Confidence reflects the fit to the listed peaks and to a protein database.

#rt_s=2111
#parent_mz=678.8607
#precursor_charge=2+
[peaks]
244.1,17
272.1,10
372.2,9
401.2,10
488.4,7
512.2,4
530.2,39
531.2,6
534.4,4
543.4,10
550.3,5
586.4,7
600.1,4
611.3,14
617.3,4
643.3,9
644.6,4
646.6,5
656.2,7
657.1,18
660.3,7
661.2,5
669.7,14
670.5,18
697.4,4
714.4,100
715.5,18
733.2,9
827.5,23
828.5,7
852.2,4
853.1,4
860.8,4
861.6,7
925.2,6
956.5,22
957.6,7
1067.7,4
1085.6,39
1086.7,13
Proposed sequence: (+57.02)-TLEELPENARK
Confidence: 0.70
Neutral mass: 1355.707 Da
Peaks accounted for: 714.4 y6, 530.2 b4, 1085.6 y9, 827.5 y7, 956.5 y8, 715.5 y6 isotope, 244.1 a2, 669.7 parent-18^2, 1086.7 y9 isotope, 543.4 y9^2, 401.2 b3, 272.1 b2, 643.3 b5, 488.4 y4, 828.5 y7 isotope, 957.6 y8 isotope, 531.2 b4 isotope, 1067.7 y9-18, 617.3 y5, 512.2 b4-18, 697.4 y6-17

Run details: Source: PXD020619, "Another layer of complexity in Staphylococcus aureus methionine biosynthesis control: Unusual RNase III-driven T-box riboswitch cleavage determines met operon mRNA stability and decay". The specimen is from Staphylococcus aureus subsp. aureus str. Newman. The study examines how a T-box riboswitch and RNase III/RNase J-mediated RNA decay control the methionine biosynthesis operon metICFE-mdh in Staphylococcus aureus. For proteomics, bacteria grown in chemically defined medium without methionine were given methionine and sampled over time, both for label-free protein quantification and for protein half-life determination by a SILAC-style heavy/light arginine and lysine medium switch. Experimental condition: strain: Newman; material: cells; medium: chemically defined medium without methionine; treatment: methionine addition after methionine deprivation; dose: 10 mM methionine; time: 60 min after methionine addition; method: Orbitrap Elite, label-free. Digestion: trypsin. MS2 fragmentation method: CID. Fragment m/z values are accurate only to about 0.5.